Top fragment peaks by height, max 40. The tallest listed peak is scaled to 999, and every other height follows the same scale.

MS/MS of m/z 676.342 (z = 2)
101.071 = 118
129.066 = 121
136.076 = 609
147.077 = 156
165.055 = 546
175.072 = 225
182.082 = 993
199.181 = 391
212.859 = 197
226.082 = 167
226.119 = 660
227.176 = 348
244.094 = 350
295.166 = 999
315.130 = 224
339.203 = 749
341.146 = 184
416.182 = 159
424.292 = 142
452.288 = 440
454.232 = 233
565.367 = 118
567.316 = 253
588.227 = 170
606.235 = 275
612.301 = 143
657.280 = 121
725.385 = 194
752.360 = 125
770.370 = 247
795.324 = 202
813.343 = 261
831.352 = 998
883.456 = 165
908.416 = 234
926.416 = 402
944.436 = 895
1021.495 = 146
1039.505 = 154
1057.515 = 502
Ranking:
1. SSSAGTDPQLLLY (0.99)
Elemental formula: C59H94N14O22 | Calculated monoisotopic mass: 1350.6667 Da | Cleavages seen: 6 of 12 | Neutral mass: 1350.669 Da | Residues whose order the peaks leave open: S3-D7, P8-Q9
Fragment assignments: 182.082 -> y1 +Y | 295.166 -> y2 +L | 175.072 -> b2 +SS | 606.235 -> b7 | 831.352 -> b9 +PQ | 944.436 -> b10 +L | 1057.515 -> b11 +L | 244.094 -> b3-H2O | 315.130 -> b4-H2O | 588.227 -> b7-H2O | 813.343 -> b9-H2O | 926.416 -> b10-H2O | 1039.505 -> b11-H2O | 147.077 -> a2 | 129.066 -> AG internal | 199.181 -> LL-CO internal | 226.119 -> PQ internal | 227.176 -> LL internal | 339.203 -> PQL internal | 341.146 -> DPQ internal | 452.288 -> PQLL internal | 454.232 -> DPQL internal | 101.071 -> Imm-Q | 136.076 -> Imm-Y

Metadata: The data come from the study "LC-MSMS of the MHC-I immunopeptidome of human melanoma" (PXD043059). The origin of the sample is Homo sapiens. Sample details: extract: MHC class I immunoprecipitated peptides. The spectra come from peptides that were not subjected to protease digestion. The mass spectrometer used for acquisition was orbitrap.